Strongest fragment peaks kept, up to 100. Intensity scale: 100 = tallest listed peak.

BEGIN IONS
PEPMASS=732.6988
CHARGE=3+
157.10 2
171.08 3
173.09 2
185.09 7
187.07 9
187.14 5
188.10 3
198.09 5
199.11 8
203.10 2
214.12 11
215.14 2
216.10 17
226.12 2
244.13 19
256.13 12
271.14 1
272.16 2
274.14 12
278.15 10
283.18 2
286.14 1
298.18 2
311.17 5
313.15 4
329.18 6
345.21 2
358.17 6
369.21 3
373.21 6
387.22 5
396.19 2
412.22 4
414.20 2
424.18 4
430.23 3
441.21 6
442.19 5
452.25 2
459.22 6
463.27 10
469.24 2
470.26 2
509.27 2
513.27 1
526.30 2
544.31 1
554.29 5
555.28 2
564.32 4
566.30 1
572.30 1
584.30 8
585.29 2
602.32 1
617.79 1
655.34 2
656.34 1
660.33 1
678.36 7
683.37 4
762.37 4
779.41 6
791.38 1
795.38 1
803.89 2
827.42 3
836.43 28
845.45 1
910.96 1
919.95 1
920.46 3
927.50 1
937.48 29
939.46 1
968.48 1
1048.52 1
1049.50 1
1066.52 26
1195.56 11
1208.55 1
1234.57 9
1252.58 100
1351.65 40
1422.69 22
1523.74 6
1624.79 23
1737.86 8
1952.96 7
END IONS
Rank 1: SGVNTLTTAVGEETGTNTGKMK
Reliability: 0.99
Formula: C89H154N26O36S; Theoretical neutral mass: 2195.0740 Da; Bond coverage: 17 of 21; From protein: Uncharacterized protein (NVIE_016740, A0A060HS03); Position in protein: 882-903; Neutral mass: 2195.075 Da; Order not shown by the fragments: S1-V3, G19-K20, M21-K22
Labelled peaks: 278.15 is y2; 463.27 is y4; 564.32 is y5; 678.36 is y6; 779.41 is y7; 836.43 is y8; 937.48 is y9; 469.24 is y9^2; 1066.52 is y10; 1195.56 is y11; 1252.58 is y12; 1351.65 is y13; 1422.69 is y14; 1523.74 is y15; 762.37 is y15^2; 1624.79 is y16; 1737.86 is y17; 1952.96 is y19; 244.13 is b3; 358.17 is b4; 459.22 is b5; 572.30 is b6; 1048.52 is y10-H2O; 1049.50 is y10-NH3; 1234.57 is y12-H2O; 617.79 is y12-H2O^2; 803.89 is y16-H2O^2; 910.96 is y18-H2O^2; 226.12 is b3-H2O; 441.21 is b5-H2O; 442.19 is b5-NH3; 554.29 is b6-H2O; 555.28 is b6-NH3; 655.34 is b7-H2O; 827.42 is b9-H2O; 544.31 is a6; 157.10 is GV internal; 173.09 is TA internal; 185.09 is TT-H2O internal; 187.07 is GE internal; 187.14 is TL-CO internal; 188.10 is NT-CO internal; 198.09 is NT-H2O internal; 203.10 is TT internal; 214.12 is VN internal; 215.14 is TL internal; 216.10 is NT internal; 256.13 is TTA-H2O internal; 271.14 is GVN internal; 272.16 is TAV internal; 274.14 is TTA internal; 286.14 is VGE internal; 311.17 is NTL-H2O internal; 329.18 is NTL internal; 373.21 is TTAV internal; 387.22 is LTTA internal; 430.23 is NTLT internal

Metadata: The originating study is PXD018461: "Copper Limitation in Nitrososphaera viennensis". Taxon: Nitrososphaera viennensis EN76. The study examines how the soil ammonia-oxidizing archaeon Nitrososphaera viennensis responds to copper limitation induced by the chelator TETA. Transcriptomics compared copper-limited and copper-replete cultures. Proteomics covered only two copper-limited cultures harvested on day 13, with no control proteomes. Recorded for this sample: strain: EN76; material: cells; treatment: copper limitation (TETA chelator); time: 13 days; extract: TRIzol protein extract. Digestion: trypsin. The peptides were measured on Q Exactive Plus. Where isotope peaks gave a fragment's charge, it was converted to its singly charged m/z.